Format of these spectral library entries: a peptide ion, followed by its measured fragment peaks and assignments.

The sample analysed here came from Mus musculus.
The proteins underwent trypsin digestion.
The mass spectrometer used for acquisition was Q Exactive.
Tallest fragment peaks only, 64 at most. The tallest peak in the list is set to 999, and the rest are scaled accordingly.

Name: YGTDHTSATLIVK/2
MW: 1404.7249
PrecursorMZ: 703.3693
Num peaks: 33
130.087 498 y1-17
136.076 394 imm. Y
147.113 755 y1
183.077 74
221.092 160 b2
228.171 84 y2-18
246.182 865 y2
253.093 133 DH internal
359.266 136 y3
390.902 96
394.115 100
437.166 116 b4
449.718 114
485.291 135 y9^2+
515.233 127 b10-18^2+
546.231 304 a5
574.227 436 b5
621.833 152 y12^2+
647.279 124 a6
675.275 150 b6
694.367 293 precursor-18^2+
694.866 470 precursor-18^2+ isotope
731.469 371 y7
832.515 553 y8
833.342 160 b8
916.377 639 b9-18
923.757 124
934.393 485 b9
1029.466 774 b10-18
1047.473 999 b10
1160.562 632 b11
1259.631 199 b12
1269.313 139
Confidence in the match: 99%

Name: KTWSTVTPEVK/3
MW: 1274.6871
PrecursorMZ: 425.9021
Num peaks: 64
130.066 132
130.087 93 y1-17
136.076 53
147.113 158 y1
153.103 38
159.092 102 imm. W
166.061 42
173.129 57 TV-28 internal
175.120 177
178.134 40
185.129 36
199.108 182 TP internal
201.124 59 TV internal
209.140 39
223.156 338
227.103 566 PE internal
228.171 114 y2-18
236.643 240 y4^2+
237.134 61
242.150 32
246.182 492 y2
251.151 257
260.140 46 TW-28 internal
286.152 33
287.166 47 y5^2+
288.134 37 TW internal
288.204 37
293.162 45
293.934 149
310.141 48 TPE-18 internal
311.671 40
311.946 133
320.185 53
326.172 213 PEV internal
328.151 203 TPE internal
336.204 43
354.886 51
357.157 106
357.213 223 y3-18
361.198 44
372.897 50
375.224 36 y3
399.225 52 TVTP internal
416.229 52 b3
472.278 999 y4
472.326 149
485.252 118 b4-18
501.316 143
555.315 40 y5-18
568.292 229
573.325 552 y5
582.374 40
586.301 339 b5-18
600.384 447
604.311 267 b5
625.322 35
667.356 94
672.393 99 y6
675.382 39 a6
685.367 97 b6-18
703.379 154 b6
713.469 434
767.377 35
842.466 44 y8-18
Confidence in the match: 99%

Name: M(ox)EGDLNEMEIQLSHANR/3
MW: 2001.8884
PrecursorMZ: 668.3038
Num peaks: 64
136.076 55
143.118 40
159.092 105
167.082 61
175.119 118 y1
185.056 47
185.092 165
188.074 125
195.077 68
213.087 39 b2-64
216.098 55 NE-28 internal
225.098 51 SH internal
233.096 218 EM-28 internal
242.150 129 IQ internal
244.093 160 NE internal
249.090 168 a2
259.075 59 b2-18
261.090 165 EM internal
277.085 154 b2
284.087 56 EGD-18 internal
289.162 70 y2
292.649 46 y5^2+
302.098 45 EGD internal
312.082 49
357.177 71 LNE internal
360.199 255 y3
375.133 43 NEM internal
404.708 68 y7-17^2+
449.134 116 b4
469.762 107 y8^2+
497.259 455 y4
504.176 46 NEME internal
534.784 48
560.304 42
584.290 900 y5
599.804 53 y10^2+
622.615 52
653.245 59
664.323 50 y11^2+
671.336 42
680.358 57
697.377 621 y6
712.833 66 y12-17^2+
721.840 52
724.436 228
741.305 57 b7-64
805.303 45 b7
806.311 51
807.425 59 y7-18
808.406 190 y7-17
825.433 999 y7
859.821 43
863.917 47 y15^2+
864.415 67 y15^2+ isotope
908.520 142
921.506 51
936.479 43
938.518 527 y8
1050.538 56 y9-17
1054.421 57
1067.566 297 y9
1150.589 128
1198.607 203 y10
1745.012 51
Confidence in the match: 99%

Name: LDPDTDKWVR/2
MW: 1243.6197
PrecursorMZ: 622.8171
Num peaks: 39
175.119 113 y1
183.113 70
185.092 71 DP-28 internal
201.124 72 a2
213.087 143 DP internal
229.119 55 b2
274.187 35 y2
289.162 16
314.135 35 PDT internal
393.716 32 y6-18^2+
402.722 109 y6^2+
411.152 13
429.162 88 DPDT internal
451.231 11 y7-18^2+
451.729 11 y7-18^2+ isotope
460.235 108 y7^2+
460.267 105 y3
490.756 12
499.757 201 y8-18^2+
508.762 999 y8^2+
557.258 29 PDTDK internal
557.771 11
566.275 84 y9^2+
588.316 14
588.362 301 y4
608.210 10
613.247 13
703.388 145 y5
725.321 11
743.335 18 PDTDKW internal
804.437 365 y6
842.406 31
901.455 35 y7-18
902.444 50 y7-17
919.465 272 y7
929.443 18
999.497 33 y8-17
1016.517 306 y8
1131.550 12 y9
Confidence in the match: 99%